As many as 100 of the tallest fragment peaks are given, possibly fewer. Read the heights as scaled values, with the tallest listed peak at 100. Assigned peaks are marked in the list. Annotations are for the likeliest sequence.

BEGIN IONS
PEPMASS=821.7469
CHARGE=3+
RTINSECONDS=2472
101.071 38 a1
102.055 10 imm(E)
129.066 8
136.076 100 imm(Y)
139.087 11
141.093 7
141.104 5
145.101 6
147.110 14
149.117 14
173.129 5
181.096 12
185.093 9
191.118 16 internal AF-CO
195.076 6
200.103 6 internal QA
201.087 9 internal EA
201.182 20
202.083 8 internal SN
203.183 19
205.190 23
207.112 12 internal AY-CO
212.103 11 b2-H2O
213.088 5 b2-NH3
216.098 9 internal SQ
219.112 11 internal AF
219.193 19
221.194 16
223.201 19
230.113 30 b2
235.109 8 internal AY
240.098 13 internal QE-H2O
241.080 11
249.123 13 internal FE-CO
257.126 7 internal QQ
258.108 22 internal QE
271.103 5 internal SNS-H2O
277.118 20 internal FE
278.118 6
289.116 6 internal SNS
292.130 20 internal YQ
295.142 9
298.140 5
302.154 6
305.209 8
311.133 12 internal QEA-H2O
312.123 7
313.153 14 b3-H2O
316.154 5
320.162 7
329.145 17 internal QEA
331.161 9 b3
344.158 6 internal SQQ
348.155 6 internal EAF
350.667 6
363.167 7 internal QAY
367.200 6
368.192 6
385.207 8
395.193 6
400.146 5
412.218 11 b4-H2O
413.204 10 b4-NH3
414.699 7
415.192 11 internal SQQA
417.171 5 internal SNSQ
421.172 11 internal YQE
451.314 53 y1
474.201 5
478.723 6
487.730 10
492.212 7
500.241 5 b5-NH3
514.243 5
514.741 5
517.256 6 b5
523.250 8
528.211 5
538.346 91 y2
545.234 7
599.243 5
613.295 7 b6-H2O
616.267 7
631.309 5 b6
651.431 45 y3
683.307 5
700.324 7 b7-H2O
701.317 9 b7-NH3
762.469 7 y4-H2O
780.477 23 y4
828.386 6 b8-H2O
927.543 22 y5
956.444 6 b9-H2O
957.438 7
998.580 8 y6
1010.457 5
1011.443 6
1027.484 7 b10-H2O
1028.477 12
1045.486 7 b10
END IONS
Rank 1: QTTVSNSQQAYQEAFEISK[iTRAQ8plex] (0.99)
Mods: an iTRAQ 8-plex tag on K19; Chemical formula: C99[13C]7H167N28[15N]O38; Theoretical neutral mass: 2462.2232 Da; Mass error: -1.8 ppm; Bond coverage: 11 of 18; Order not shown by the fragments: Q1-T2, V4-S5, S7-A10, Y11-E13

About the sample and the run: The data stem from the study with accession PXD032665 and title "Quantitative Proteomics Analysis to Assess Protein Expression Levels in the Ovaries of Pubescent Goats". The analysed material came from Capra hircus. Conditions of this sample: strain: Anhui white goat; material: ovary; itraq mix: prepubertal and pubertal ovaries. Enzymatic digestion was performed using trypsin. Acquisition was done on Q Exactive HF.